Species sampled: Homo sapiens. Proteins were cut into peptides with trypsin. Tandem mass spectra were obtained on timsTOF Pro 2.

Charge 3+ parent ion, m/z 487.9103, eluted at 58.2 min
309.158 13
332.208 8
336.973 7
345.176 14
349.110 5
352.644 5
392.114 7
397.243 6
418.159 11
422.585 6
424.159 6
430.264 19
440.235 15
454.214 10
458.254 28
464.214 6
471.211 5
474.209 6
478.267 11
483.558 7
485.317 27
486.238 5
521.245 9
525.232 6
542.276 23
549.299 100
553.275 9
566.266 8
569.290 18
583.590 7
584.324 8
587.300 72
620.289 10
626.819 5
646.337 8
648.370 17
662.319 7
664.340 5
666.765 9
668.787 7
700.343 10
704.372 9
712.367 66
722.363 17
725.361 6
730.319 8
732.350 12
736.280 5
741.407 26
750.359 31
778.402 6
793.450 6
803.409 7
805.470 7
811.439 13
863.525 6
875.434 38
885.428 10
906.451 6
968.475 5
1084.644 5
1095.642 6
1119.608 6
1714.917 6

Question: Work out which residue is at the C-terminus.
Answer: K, lysine.

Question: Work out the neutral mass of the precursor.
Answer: The calculation (m/z − 1.00728) × 3 returns 1460.709 Da.

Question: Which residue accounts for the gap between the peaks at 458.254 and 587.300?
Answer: The residue mass of glutamate (E) is 129.043, which matches the gap of 129.046.

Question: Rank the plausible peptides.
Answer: KSEIEYYAM(ox)LAK
Match confidence: 0.99
Other possibilities: -

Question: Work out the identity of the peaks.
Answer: 345.176 = b3, 430.264 = a4, 458.254 = b4, 478.267 = y4, 549.299 = y5, 566.266 = b9++, 569.290 = b5-H2O, 587.300 = b5, 648.370 = y6-CH4SO, 712.367 = y6, 732.350 = b6-H2O, 750.359 = b6, 875.434 = y7

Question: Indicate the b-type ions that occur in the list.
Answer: b3, b4, b5, b6 and b9.